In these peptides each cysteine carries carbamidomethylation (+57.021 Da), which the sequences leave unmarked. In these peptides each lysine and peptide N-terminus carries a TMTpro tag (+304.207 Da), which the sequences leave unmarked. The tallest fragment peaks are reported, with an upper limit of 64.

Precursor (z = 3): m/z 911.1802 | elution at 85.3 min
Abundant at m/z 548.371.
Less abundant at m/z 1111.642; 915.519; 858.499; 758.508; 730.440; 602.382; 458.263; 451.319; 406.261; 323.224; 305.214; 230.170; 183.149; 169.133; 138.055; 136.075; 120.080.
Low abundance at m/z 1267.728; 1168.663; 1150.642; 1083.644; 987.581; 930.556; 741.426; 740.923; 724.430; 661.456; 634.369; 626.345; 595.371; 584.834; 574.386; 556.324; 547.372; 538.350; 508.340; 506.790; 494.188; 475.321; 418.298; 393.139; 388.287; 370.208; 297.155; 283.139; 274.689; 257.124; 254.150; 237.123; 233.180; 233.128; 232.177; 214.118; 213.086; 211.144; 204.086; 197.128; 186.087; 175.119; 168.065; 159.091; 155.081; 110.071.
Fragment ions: y1 451.319 | y2 548.371 | y2^2 274.689 | y3 661.456 | y4 758.508 | y6 930.556 | y7 987.581 | y8 1150.642 | y9^2 626.345 | b1 406.261 | b3 602.382 | b4 730.440 | b5 858.499 | b6 915.519 | b8 1111.642 | b9 1168.663 | b10 1267.728 | a2 475.321 | a3 574.386 | a8 1083.644 | GP internal 155.081 | PV-CO internal 169.133 | PI-CO internal 183.149 | QG internal 186.087 | PV internal 197.128 | PI internal 211.144 | DP internal 213.086 | VN internal 214.118 | GPV internal 254.150 | QQ internal 257.124 | QGP internal 283.139 | VGVN internal 370.208 | YGGD internal 393.139 | imm Y 136.075 | intact tag 305.214
Call: TPVQQGPVGVNVTYGGDPIPK, probability 0.99
Precursor error: -0.5 ppm
Bonds covered: 16 of 20
Protein: Filamin-A (FLNA, P21333)
Specificity: one end was not made by the enzyme

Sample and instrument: The sample was obtained from Homo sapiens. Digestion of the proteins employed trypsin. Spectra were recorded on Orbitrap Exploris 480 using HCD fragmentation.